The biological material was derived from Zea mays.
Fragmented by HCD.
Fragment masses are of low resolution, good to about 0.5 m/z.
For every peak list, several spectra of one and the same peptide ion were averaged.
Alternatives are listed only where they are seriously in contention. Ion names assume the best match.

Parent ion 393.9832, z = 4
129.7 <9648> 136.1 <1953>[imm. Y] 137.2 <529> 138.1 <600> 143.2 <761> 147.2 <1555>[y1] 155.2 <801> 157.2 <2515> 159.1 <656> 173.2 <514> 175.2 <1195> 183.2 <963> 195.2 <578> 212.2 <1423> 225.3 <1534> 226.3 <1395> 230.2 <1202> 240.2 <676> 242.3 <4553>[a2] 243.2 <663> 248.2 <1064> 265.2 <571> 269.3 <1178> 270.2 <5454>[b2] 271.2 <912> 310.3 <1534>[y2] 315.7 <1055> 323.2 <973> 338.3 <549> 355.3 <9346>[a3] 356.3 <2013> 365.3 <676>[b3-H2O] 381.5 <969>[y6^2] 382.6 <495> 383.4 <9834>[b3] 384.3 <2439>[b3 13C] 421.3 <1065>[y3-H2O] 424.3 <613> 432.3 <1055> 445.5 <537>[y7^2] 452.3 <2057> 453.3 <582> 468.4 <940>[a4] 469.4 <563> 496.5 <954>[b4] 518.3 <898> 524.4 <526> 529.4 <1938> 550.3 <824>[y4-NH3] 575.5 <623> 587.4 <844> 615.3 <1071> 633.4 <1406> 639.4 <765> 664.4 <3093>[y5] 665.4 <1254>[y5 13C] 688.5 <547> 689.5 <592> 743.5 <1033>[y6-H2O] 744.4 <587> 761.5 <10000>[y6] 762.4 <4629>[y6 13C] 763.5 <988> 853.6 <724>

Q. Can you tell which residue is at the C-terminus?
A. It is lysine (K).

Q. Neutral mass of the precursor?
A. 1571.904 Da; that is (m/z − 1.00728) times 4.

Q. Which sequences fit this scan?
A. RIIISTKPPQEYK (prob. 99%)

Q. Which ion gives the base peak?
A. m/z: 761.5 | Ion: y6 | Description: the last 6 residues (PPQEYK), charge 1+